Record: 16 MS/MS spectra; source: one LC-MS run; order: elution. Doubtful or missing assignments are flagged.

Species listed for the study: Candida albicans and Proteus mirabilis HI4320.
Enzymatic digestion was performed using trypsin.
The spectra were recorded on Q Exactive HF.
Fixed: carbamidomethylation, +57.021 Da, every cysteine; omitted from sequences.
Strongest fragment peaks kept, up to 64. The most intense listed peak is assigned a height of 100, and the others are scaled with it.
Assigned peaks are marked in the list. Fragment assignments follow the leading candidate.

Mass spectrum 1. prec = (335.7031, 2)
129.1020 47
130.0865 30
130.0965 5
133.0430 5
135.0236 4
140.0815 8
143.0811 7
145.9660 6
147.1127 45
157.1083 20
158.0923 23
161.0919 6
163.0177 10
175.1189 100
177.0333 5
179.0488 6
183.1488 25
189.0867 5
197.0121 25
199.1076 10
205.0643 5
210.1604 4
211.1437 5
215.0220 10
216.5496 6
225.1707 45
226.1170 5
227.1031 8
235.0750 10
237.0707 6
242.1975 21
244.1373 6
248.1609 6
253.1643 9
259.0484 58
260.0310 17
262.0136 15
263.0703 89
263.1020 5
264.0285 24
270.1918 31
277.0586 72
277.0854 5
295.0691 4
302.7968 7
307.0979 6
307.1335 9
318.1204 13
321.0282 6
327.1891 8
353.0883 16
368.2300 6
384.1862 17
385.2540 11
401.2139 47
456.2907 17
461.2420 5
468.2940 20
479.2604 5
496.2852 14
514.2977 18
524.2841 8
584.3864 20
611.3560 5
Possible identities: no confident match
Neutral mass: 669.392 Da

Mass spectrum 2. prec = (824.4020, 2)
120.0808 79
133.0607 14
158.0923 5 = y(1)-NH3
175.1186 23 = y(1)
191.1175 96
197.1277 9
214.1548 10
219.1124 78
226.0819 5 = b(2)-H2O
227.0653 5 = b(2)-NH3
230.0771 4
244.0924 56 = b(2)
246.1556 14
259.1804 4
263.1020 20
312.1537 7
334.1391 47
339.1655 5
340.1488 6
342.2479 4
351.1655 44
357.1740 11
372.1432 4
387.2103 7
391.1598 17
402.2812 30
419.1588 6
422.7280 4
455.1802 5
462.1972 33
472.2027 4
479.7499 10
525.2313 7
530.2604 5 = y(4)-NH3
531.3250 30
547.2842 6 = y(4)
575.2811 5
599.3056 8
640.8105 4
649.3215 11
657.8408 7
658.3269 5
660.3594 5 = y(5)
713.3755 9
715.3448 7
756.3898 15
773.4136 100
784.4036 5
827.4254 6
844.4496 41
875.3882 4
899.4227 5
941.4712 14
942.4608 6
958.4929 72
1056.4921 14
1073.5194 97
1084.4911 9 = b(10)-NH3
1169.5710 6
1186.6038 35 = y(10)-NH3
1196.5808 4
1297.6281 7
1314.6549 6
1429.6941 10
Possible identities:
- QDSNSLQSQLEKDR: tentative, 45%
Neutral mass: 1646.789 Da

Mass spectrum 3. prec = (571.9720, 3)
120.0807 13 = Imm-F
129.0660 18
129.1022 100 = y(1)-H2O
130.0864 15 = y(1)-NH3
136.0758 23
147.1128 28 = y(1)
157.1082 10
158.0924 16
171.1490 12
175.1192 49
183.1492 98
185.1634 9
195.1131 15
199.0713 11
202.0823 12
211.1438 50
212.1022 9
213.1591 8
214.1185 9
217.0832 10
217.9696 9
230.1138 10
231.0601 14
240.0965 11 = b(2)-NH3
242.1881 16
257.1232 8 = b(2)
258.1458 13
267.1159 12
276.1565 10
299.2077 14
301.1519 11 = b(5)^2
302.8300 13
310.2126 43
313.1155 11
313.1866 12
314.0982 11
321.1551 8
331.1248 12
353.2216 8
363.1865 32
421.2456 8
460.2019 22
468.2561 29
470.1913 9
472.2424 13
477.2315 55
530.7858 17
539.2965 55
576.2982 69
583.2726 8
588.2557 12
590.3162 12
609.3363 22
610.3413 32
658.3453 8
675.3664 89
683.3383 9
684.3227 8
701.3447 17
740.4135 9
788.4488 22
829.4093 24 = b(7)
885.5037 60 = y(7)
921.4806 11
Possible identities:
- QQDKTDLMLFPIHK: doubtful, 25%
- NDPLAMQRLKEAAEK: doubtful, 15%
Neutral mass: 1712.894 Da

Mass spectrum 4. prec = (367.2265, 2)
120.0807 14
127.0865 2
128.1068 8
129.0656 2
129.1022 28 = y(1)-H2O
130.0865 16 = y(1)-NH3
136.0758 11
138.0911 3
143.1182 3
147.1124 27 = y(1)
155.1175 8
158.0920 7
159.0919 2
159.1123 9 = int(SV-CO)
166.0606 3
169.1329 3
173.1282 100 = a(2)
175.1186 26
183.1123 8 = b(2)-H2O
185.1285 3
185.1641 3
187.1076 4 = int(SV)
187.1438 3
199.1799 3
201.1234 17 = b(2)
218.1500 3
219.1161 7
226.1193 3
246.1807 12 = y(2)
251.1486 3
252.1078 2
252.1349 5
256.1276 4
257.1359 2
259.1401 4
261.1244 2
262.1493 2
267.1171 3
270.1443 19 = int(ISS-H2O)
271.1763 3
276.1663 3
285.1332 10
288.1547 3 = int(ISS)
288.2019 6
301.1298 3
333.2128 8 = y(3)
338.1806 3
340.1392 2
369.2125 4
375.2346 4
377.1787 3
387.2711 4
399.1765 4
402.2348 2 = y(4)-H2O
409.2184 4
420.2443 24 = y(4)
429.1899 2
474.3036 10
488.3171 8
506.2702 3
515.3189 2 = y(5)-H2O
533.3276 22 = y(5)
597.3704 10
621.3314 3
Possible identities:
- SLISSVK: fairly confident, 85%
Share of listed intensity explained: 56%
Source protein: Plasmid-related membrane protein (PMI2454, B4EWS1)
Neutral mass: 732.438 Da

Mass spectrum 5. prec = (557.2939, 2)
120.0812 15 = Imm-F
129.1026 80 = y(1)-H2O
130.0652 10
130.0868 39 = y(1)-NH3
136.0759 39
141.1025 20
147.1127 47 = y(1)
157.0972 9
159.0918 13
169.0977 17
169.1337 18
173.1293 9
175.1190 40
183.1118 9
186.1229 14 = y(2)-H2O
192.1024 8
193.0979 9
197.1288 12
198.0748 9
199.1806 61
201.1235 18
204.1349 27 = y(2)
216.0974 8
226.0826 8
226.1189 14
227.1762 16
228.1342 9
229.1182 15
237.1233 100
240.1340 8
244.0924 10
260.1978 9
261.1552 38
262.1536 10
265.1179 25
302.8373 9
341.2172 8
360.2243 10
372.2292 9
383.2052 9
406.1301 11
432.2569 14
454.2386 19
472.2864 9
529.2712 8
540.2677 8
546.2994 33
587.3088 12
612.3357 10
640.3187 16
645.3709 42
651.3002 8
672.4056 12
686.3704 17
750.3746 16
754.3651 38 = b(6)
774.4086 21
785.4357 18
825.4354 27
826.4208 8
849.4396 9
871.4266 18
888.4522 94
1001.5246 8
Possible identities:
- SFFESRRGK: tentative, 50%
Neutral mass: 1112.573 Da
Another precursor seems to contribute: IINEVNGISR (2+), giving 175.1190: y(1), 227.1762: b(2), 341.2172: b(3), 432.2569: y(4), 546.2994: y(5), 645.3709: y(6), 774.4086: y(7), 888.4522: y(8)

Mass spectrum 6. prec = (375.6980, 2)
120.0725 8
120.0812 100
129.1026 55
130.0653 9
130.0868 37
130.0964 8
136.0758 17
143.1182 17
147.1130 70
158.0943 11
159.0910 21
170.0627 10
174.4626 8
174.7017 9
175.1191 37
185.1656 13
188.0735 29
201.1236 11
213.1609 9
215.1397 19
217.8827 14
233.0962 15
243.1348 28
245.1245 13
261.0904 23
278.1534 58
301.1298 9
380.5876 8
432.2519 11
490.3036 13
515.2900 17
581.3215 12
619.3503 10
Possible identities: no peptide assigned
Neutral mass: 749.381 Da

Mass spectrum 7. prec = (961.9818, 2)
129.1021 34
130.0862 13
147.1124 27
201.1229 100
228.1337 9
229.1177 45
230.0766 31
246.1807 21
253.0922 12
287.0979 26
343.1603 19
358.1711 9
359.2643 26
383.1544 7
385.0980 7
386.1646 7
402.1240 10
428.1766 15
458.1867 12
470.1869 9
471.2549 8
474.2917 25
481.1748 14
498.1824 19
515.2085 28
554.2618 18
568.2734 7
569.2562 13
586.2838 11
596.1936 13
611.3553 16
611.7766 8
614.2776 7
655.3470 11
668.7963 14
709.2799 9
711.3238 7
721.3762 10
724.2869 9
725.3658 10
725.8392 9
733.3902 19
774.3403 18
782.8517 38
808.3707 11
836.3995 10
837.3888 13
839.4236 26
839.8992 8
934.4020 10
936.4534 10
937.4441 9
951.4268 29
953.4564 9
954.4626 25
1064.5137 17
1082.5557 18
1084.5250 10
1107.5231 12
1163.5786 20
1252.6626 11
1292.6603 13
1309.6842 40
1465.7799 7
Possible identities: no reliable match
Neutral mass: 1921.949 Da

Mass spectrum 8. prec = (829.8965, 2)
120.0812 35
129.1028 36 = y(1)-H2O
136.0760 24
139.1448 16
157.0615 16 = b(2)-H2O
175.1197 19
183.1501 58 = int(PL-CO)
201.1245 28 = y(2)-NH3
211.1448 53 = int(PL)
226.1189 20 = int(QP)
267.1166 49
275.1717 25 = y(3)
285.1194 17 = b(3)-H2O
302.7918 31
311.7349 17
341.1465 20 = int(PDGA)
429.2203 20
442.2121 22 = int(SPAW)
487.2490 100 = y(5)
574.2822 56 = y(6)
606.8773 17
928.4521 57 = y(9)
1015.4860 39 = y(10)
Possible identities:
- SSQPLMSPAWSPDGAK: fairly confident, 90%
Share of listed intensity explained: 70%
Source protein: Tol-Pal system protein TolB (tolB, B4ESS4)
Neutral mass: 1657.778 Da

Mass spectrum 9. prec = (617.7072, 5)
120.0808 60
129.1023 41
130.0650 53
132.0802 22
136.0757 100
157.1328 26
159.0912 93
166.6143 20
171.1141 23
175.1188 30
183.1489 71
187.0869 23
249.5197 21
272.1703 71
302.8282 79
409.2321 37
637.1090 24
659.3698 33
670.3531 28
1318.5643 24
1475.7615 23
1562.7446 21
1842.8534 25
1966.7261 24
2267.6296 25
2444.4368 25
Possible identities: not identified
Neutral mass: 3083.500 Da

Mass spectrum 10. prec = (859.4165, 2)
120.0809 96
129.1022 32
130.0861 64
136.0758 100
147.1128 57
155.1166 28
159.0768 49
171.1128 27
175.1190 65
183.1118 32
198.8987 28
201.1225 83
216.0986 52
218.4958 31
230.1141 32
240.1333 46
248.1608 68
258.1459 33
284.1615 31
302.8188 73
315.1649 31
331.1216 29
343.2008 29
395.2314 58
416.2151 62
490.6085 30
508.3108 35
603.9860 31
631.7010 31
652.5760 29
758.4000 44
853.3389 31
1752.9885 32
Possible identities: no reliable match
Neutral mass: 1716.818 Da

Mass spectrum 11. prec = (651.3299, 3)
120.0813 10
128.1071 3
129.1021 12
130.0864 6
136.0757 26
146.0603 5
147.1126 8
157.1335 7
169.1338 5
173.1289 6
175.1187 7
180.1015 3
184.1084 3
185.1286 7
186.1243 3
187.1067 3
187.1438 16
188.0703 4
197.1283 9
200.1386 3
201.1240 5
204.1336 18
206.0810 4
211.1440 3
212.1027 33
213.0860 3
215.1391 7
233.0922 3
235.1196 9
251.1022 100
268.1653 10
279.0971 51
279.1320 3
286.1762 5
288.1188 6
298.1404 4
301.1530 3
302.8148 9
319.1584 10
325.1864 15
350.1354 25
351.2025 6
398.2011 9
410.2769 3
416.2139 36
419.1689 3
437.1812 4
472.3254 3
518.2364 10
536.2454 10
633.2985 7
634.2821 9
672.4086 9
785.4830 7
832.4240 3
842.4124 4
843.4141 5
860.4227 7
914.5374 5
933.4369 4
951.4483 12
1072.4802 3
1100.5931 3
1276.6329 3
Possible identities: unassigned
Neutral mass: 1950.968 Da

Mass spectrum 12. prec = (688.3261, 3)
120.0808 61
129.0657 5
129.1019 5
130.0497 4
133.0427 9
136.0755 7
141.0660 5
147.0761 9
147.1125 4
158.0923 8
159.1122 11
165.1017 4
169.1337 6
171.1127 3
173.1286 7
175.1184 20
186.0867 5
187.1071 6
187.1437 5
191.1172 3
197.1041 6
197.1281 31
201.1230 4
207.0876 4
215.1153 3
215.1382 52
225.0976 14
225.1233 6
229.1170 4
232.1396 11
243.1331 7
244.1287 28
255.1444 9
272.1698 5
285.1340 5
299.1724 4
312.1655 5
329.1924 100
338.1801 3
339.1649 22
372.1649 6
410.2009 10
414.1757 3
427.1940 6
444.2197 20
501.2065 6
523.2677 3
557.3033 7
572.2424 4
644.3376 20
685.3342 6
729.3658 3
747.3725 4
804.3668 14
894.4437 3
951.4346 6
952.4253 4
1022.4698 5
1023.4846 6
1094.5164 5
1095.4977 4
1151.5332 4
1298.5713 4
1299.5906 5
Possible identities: unassigned
Neutral mass: 2061.956 Da

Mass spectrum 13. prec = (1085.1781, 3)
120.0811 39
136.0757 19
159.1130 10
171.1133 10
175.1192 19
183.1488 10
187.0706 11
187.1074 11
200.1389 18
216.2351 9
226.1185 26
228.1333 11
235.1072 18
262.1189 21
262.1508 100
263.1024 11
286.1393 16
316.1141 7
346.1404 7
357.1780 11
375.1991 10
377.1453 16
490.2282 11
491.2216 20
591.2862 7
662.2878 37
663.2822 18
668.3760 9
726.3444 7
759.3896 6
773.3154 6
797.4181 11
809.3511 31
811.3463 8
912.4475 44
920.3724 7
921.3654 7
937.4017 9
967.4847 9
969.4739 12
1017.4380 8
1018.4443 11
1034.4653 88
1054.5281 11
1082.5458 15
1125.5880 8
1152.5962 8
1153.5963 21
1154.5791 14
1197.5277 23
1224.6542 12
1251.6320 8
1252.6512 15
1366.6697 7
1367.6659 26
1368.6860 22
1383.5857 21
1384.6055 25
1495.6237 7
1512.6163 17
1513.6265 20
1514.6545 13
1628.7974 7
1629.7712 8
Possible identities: none found
Neutral mass: 3252.512 Da

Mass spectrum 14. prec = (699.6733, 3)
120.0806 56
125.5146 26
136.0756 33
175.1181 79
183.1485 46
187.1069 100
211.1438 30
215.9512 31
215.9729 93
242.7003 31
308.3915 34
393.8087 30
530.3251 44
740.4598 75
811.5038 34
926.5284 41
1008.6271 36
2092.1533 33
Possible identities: unidentified
Neutral mass: 2095.998 Da

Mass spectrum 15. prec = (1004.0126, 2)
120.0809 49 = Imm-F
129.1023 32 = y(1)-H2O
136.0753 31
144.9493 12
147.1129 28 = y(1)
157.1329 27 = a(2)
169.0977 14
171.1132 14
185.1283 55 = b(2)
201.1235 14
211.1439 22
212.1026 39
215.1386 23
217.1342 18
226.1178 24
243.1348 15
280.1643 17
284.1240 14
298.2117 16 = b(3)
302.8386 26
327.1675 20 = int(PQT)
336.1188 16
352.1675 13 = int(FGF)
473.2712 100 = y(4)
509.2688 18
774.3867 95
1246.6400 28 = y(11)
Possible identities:
- IAIFDSNPPFGFIDPQTK: fairly confident, 85%
Share of listed intensity explained: 47%
Source protein: Amino acid ABC transporter, substrate-binding protein (PMI2898, B4EZK0)
Neutral mass: 2006.011 Da

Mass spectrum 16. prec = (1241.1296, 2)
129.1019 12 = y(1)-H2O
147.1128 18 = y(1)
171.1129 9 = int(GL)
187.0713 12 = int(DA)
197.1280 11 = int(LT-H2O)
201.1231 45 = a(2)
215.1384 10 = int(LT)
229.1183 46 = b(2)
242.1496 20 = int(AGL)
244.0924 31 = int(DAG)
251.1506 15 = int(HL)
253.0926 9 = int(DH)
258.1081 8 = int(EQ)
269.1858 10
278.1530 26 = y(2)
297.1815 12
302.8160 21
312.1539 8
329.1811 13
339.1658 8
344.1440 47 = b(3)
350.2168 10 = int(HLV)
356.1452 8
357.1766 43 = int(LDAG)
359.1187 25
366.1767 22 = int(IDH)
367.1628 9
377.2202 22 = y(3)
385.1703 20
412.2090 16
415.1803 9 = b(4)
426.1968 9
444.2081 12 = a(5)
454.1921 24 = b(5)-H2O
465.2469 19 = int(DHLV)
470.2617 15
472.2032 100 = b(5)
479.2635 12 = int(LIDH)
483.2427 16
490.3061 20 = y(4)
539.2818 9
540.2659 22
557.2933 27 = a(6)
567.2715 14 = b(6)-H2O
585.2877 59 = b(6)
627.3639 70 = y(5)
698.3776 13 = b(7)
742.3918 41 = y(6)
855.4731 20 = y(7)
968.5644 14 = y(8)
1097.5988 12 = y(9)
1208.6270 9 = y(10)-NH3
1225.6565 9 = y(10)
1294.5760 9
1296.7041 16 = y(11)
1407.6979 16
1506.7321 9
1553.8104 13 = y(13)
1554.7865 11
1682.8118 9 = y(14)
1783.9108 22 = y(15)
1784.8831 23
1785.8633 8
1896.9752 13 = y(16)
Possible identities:
- DLDAGLLTEEQAQELIDHLVMK: confident, 99%
Share of listed intensity explained: 77%
Source protein: Formate acetyltransferase (pflB, B4EV98)
Neutral mass: 2480.245 Da